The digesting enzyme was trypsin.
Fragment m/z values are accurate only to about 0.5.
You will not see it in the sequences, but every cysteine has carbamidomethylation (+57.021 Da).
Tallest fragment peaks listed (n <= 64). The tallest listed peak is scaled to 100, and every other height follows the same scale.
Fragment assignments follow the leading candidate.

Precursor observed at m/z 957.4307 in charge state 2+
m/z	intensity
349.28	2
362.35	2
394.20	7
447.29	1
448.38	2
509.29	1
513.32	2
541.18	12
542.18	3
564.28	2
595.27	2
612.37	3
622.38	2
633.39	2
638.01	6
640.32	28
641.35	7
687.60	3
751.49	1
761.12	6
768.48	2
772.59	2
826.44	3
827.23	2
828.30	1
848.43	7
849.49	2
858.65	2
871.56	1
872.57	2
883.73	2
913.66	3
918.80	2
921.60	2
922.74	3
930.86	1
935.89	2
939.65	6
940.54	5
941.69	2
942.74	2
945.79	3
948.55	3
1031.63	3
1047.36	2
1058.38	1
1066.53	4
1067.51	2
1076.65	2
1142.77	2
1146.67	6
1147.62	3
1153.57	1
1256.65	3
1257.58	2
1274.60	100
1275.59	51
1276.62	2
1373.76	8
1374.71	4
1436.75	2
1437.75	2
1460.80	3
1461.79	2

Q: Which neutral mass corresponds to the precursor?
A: 1912.847 Da, the result of (m/z minus 1.00728) times 2.

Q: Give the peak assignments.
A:
| m/z | ion |
|---|---|
| 633.39 | y(5) |
| 848.43 | y(7) |
| 1274.60 | y(11) |
| 638.01 | y(11)^2+ |
| 1373.76 | y(12) |
| 687.60 | y(12)^2+ |
| 761.12 | y(13)^2+ |
| 826.44 | y(14)^2+ |
| 394.20 | b(3) |
| 541.18 | b(4) |
| 640.32 | b(5) |
| 1066.53 | b(9) |
| 1153.57 | b(10) |
| 1256.65 | y(11)-H2O |
| 612.37 | a(5) |
| 948.55 | precursor-H2O^2+ |
| 542.18 | b(4) M+1 |
| 641.35 | b(5) M+1 |
| 849.49 | y(7) M+1 |
| 1067.51 | b(9) M+1 |
| 1275.59 | y(11) M+1 |
| 1374.71 | y(12) M+1 |

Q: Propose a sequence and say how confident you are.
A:
1) DFMFVPTDLSQEDDVR (99%)

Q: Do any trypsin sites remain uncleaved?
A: Zero.

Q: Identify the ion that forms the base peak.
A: That's y(11) at m/z 1274.60, in other words the last 11 residues (PTDLSQEDDVR), charge 1+.